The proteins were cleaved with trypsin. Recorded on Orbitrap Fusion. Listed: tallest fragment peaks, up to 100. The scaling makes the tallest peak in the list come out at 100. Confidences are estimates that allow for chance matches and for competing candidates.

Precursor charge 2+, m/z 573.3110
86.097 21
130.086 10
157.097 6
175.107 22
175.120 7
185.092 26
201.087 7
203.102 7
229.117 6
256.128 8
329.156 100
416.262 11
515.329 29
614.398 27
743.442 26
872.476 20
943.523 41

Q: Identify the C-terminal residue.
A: That is arginine (R).

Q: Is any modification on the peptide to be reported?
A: None to report.

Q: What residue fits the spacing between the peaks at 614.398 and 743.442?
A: A residue mass of 129.043, that of glutamate (E), matches the observed gap of 129.044.

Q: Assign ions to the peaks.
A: 175.120 [y1], 416.262 [y4], 515.329 [y5], 614.398 [y6], 743.442 [y7], 872.476 [y8], 943.523 [y9], 203.102 [b2], 185.092 [b2-H2O], 256.128 [b3-H2O], 175.107 [a2], 201.087 [int AE], 229.117 [int EV]

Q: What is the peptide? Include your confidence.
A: TTAEEVVAAVR 99%